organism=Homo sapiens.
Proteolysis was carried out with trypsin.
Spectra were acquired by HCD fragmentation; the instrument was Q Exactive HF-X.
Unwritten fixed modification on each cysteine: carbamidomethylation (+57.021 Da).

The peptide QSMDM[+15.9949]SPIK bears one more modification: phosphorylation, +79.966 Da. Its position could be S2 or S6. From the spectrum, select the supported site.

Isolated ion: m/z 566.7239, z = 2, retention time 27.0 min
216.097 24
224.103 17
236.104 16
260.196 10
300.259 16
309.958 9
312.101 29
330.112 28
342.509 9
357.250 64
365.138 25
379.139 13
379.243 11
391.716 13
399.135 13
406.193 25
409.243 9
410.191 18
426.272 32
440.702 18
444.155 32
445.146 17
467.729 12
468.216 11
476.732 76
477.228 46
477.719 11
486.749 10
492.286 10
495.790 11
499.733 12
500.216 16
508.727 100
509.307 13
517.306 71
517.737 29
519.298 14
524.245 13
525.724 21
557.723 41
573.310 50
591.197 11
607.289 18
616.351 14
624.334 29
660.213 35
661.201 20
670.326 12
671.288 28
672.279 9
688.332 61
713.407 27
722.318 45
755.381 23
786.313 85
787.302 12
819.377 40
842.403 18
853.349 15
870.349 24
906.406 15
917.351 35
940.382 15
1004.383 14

It sits on S6: QSMDM[+15.9949]S[+79.9663]PIK. The fragment evidence, y5 at 671.288, y6 at 786.313 and y7 at 917.351, agrees with S6 but not with S2.

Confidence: 0.99
Matched peaks: {"216.097": "b2", "260.196": "y2", "330.112": "b3-NH3", "357.250": "y3", "410.191": "y7-H3PO4++", "426.272": "y4-H3PO4", "444.155": "b4-H2O", "445.146": "b4-NH3", "517.737": "precursor-H3PO4++", "524.245": "y4", "557.723": "precursor-H2O++", "573.310": "y5-H3PO4", "591.197": "b5-H2O", "607.289": "y5-CH4SO", "671.288": "y5", "688.332": "y6-H3PO4", "786.313": "y6", "819.377": "y7-H3PO4", "853.349": "y7-CH4SO", "906.406": "y8-H3PO4", "917.351": "y7", "940.382": "y8-CH4SO", "1004.383": "y8"}